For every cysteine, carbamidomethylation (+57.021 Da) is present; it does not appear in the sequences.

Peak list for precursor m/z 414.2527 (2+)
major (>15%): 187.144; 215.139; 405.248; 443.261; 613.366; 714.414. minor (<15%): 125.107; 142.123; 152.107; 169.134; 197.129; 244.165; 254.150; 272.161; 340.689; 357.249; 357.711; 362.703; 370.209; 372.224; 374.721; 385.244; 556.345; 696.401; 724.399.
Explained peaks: 187.144 is a2, 197.129 is b2-H2O, 215.139 is b2, 244.165 is y2, 254.150 is b3-H2O, 272.161 is b3, 357.249 is a4, 357.711 is y7 2+, 370.209 is int. GIAQ, 372.224 is y3, 385.244 is b4, 405.248 is prec-H2O 2+, 443.261 is y4, 556.345 is y5, 613.366 is y6, 696.401 is y7-H2O, 714.414 is y7
Likeliest peptide: LTGIAQPK, probability 99%
PTMs: none
Chemical formula: C37H66N10O11
Theoretical neutral mass: 826.4913 Da
Share of listed intensity explained: 93%
Order not fixed by the main ion series: P7-K8

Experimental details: Experimental condition: run type: standard. Spectra were acquired by HCD fragmentation. Source: synthetic peptides.